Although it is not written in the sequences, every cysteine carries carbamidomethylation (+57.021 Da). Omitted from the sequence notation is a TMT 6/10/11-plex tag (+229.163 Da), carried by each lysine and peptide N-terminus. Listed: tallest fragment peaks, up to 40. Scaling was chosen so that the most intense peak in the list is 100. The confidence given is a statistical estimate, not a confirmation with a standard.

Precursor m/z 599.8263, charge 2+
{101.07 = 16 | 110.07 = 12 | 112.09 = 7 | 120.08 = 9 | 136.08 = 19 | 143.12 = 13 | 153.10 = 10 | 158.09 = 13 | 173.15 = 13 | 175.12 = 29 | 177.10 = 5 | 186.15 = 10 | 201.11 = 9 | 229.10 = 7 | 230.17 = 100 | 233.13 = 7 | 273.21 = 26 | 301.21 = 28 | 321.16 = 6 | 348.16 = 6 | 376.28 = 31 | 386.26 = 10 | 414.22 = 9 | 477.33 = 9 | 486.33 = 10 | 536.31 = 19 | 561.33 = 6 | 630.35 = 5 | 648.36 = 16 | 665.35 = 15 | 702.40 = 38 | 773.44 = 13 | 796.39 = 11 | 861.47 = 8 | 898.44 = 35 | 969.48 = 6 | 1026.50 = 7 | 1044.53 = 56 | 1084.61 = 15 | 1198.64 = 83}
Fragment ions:
112.09 immonium R-NH3
136.08 immonium Y
158.09 y1-NH3
175.12 y1
230.17 intact tag
273.21 a1
301.21 b1
321.16 y2-NH3
348.16 internal-PYS
561.33 b3
630.35 b4-H2O
648.36 b4
861.47 b6
898.44 y7
1198.64 p
Interpretation: APYSVNYR, confident, 99%
PTMs: only the fixed ones
Calculated mass: 1197.6345 Da
Bond coverage: 5 of 7
Stretches of unproven order: P2-Y3, V5-N6

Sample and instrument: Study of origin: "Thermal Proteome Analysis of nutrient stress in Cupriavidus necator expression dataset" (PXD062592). The sample was prepared from Cupriavidus necator H16. The sample: strain: H16; material: cells. Digest: trypsin. Analysis was carried out on Q Exactive. Processing: isotope clusters collapsed and converted to charge 1; other peaks left as measured.